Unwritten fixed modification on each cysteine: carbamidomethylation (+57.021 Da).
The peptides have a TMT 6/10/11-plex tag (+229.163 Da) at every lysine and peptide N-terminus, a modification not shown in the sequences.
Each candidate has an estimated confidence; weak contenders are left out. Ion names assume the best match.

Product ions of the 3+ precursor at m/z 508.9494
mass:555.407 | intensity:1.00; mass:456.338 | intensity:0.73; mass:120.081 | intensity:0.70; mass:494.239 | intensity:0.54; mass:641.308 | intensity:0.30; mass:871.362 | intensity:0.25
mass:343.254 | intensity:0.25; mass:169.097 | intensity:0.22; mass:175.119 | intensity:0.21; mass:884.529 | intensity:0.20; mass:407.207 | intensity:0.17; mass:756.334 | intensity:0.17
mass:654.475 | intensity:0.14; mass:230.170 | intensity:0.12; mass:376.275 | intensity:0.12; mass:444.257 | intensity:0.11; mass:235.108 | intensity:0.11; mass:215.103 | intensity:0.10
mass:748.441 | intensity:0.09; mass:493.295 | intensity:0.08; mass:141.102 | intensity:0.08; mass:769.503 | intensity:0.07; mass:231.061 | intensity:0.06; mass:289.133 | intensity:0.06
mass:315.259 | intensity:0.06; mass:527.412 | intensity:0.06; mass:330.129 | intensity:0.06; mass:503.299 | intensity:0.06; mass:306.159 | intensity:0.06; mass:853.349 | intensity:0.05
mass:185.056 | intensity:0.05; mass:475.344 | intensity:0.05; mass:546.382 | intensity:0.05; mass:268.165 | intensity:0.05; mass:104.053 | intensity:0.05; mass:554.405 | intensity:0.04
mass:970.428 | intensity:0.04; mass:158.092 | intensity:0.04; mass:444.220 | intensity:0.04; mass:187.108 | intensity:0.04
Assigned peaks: y1 +R at 175.119; y2 +M at 306.159; y3 +T at 407.207; y4 +S at 494.239; y5 +F at 641.308; y6 +D at 756.334; y7 +D at 871.362; y8 +V at 970.428; b1 +I at 343.254; b2 +L at 456.338; b3 +V at 555.407; b4 +V at 654.475; b5 +D at 769.503; b6 +D at 884.529; y1-17 at 158.092; y2-17 at 289.133; y7-18 at 853.349; a1 at 315.259; a3 at 527.412; VD-28 internal at 187.108; VD internal at 215.103; DD internal at 231.061; FS internal at 235.108; VDD internal at 330.129; immonium M at 104.053; immonium F at 120.081; whole tag at 230.170
Leading candidate: ILVVDDFSTMR
Confidence: high
Modified residues: only the fixed ones | Molecular formula: C65[13C]4H114N15[15N]O20S | Protein's organism: Oceanidesulfovibrio marinus | Order not shown by the fragments: none

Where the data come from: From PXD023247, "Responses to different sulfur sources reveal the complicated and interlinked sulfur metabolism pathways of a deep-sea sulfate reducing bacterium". Source organism: Oceanidesulfovibrio marinus. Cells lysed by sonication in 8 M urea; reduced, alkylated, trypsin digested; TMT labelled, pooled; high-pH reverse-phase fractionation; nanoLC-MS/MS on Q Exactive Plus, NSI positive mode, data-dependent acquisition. Conditions of this sample: run type: fraction series; strain: CS1; material: cells. Digested with trypsin. How were the spectra acquired? On Q Exactive Plus, using HCD.